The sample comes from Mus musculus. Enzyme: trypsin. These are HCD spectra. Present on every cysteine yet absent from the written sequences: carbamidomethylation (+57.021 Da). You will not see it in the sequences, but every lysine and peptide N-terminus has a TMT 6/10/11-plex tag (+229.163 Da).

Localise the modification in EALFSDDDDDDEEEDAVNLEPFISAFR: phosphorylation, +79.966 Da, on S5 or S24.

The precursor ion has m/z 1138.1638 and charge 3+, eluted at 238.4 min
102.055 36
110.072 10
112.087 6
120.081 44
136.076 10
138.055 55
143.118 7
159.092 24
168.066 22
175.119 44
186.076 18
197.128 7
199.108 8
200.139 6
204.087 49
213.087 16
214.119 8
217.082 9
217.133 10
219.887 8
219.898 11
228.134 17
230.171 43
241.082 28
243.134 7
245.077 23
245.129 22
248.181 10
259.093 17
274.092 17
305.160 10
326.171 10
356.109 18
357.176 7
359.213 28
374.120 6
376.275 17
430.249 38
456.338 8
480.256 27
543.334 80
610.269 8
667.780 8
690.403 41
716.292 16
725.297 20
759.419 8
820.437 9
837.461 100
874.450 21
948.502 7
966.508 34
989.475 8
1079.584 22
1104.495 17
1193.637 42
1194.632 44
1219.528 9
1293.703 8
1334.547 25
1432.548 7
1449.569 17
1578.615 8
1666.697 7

The modification resides on S5; written in full, EALFS[Phospho]DDDDDDEEEDAVNLEPFISAFR. Supporting ion data: y7 at 837.461, y8 at 966.508 and y10 at 1193.637. Fit: S5, not S24.

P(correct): 0.99
Fragment ions:
175.119 y1
480.256 y4
837.461 y7
966.508 y8
1079.584 y9
1193.637 y10
359.213 b1
430.249 b2
543.334 b3
690.403 b4
1432.548 b10
305.160 y2-NH3
820.437 y7-NH3
948.502 y8-H2O
759.419 b5-H3PO4
874.450 b6-H3PO4
989.475 b7-H3PO4
1104.495 b8-H3PO4
1219.528 b9-H3PO4
1334.547 b10-H3PO4
1578.615 b12-H3PO4
200.139 internal NL-CO
214.119 internal VN
217.082 internal DE-CO
217.133 internal PF-CO
228.134 internal NL
241.082 internal EE-H2O
243.134 internal LE
245.077 internal DE
245.129 internal PF
259.093 internal EE
356.109 internal DEE-H2O
357.176 internal NLE
374.120 internal DEE
102.055 imm. E
112.087 imm. R-NH3
120.081 imm. F
230.171 cleaved tag
1194.632 y10 isotope